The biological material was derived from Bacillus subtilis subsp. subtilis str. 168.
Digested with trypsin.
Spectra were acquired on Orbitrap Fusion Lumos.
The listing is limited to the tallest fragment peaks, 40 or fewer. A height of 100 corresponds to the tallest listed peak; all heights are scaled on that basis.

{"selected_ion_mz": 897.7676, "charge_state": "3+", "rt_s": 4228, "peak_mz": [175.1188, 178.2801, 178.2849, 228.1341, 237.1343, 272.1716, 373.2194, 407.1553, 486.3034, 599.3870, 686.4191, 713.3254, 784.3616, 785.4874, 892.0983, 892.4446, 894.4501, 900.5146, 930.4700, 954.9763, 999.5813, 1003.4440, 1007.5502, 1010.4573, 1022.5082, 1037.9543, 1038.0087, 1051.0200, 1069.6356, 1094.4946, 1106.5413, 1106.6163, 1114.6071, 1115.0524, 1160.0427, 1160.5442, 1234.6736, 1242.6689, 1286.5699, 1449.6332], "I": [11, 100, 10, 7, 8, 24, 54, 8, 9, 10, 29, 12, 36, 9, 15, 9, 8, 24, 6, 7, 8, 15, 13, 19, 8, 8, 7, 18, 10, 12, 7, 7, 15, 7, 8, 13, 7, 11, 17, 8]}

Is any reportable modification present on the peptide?
Negative.

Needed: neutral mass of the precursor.
Result 2690.281 Da; calc: (m/z − 1.00728) × 3.

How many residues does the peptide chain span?
Peptide length = 23 residues.

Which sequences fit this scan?
HVSPYEAPEFEYQDVDVSLITPR [99%]

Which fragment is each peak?
* 175.1188 = y1
* 237.1343 = b2
* 272.1716 = y2
* 373.2194 = y3
* 407.1553 = int(YQD)
* 486.3034 = y4
* 599.3870 = y5
* 686.4191 = y6
* 713.3254 = b6
* 784.3616 = b7
* 785.4874 = y7
* 892.0983 = parent-NH3³⁺
* 900.5146 = y8
* 999.5813 = y9
* 1003.4440 = b17²⁺
* 1010.4573 = b9
* 1037.9543 = b18-H2O²⁺
* 1094.4946 = b19-H2O²⁺
* 1114.6071 = y10
* 1160.0427 = b20²⁺
* 1160.5442 = b20²⁺+i
* 1242.6689 = y11
* 1286.5699 = b11
* 1449.6332 = b12

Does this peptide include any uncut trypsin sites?
Zero.

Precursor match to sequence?
Compared with the calculated m/z (897.7694), the error amounts to -2.0 ppm.

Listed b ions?
b2, b6, b7, b9, b11, b12, b17 and b20.